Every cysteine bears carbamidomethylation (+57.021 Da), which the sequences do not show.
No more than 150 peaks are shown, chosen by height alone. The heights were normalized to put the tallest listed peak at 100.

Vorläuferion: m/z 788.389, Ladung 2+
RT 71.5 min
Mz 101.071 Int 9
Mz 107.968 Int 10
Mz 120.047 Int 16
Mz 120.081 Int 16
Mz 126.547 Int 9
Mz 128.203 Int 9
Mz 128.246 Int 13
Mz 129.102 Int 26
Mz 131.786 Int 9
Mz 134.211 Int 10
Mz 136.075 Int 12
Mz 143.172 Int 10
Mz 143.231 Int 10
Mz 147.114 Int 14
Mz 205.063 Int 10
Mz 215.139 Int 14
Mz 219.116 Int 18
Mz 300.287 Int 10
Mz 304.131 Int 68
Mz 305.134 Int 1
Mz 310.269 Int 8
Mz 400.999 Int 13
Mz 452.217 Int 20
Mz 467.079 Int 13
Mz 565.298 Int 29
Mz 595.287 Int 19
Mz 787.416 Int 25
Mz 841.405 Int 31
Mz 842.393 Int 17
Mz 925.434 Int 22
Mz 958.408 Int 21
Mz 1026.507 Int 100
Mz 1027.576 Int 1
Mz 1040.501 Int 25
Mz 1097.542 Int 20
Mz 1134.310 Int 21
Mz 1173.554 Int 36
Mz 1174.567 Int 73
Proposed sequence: VGM(+15.99)VFTSSSVLSW(+31.99)K
How sure: 40%
Precursor neutral mass: 1574.763 Da
Assignments: y9 at 1026.507, b3 at 304.131, y4 at 565.298, a2 at 129.102, y3 at 452.217, Imm-F at 120.081, y1 at 147.114, b3 M+1 at 305.134

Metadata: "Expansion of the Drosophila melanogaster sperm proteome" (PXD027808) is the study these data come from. Species of origin: Drosophila melanogaster. The peptides come from proteins digested with trypsin. Which instrument? Q Exactive.